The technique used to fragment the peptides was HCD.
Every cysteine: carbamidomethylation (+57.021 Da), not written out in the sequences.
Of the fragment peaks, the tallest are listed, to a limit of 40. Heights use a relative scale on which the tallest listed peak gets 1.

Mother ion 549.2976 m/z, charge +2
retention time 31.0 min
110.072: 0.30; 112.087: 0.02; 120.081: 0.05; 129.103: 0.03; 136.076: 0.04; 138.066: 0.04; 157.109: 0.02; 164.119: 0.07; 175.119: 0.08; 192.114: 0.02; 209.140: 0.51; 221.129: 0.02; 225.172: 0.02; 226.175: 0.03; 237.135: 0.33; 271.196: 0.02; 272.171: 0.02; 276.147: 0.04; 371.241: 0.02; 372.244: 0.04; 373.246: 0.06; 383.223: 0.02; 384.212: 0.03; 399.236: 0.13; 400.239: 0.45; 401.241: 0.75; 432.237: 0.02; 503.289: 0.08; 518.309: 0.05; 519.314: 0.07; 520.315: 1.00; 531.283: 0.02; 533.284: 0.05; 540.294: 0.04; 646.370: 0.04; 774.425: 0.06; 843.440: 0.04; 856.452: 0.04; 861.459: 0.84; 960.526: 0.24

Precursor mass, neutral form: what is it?
1096.581 Da, obtained as 2 × (m/z − 1.00728).

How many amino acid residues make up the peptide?
9 amino acid residues.

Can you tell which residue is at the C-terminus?
R = arginine.

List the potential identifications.
HVSQLTWAR, probability 0.99

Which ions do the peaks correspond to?
Imm-H 110.072 | Imm-R-NH3 112.087 | y1-H2O 157.109 | y1 175.119 | a2 209.140 | b2 237.135 | y3 432.237 | y4 533.284 | prec-H2O(2+) 540.294 | y5 646.370 | y6 774.425 | y7-H2O 843.440 | y7 861.459 | y8 960.526